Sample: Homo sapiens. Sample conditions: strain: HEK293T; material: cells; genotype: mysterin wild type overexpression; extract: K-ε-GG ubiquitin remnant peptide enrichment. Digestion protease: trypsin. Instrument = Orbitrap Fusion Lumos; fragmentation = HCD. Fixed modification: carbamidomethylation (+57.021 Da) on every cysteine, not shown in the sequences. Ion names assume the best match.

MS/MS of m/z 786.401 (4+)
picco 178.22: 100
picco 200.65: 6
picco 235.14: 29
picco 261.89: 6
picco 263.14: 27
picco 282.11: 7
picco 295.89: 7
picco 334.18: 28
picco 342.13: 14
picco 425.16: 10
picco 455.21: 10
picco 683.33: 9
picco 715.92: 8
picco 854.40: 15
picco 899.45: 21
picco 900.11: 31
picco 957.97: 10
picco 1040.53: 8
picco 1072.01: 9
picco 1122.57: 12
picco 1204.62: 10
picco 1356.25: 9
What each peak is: a2 = 235.14, b2 = 263.14, b3 = 334.18, internal-PED = 342.13, internal-LPED = 455.21, y7 = 854.40, y22 3+ = 899.45, y15 2+ = 957.97
Plausible peptides:
  VYALPEDLVEVK(+114.04)PKM(+15.99)VM(+15.99)TVFACLMGR: 35%
  VYALPEDLVEVKPK(+114.04)M(+15.99)VM(+15.99)TVFACLMGR: 25%
  something else: 40%
Same sequence; the site is what is uncertain.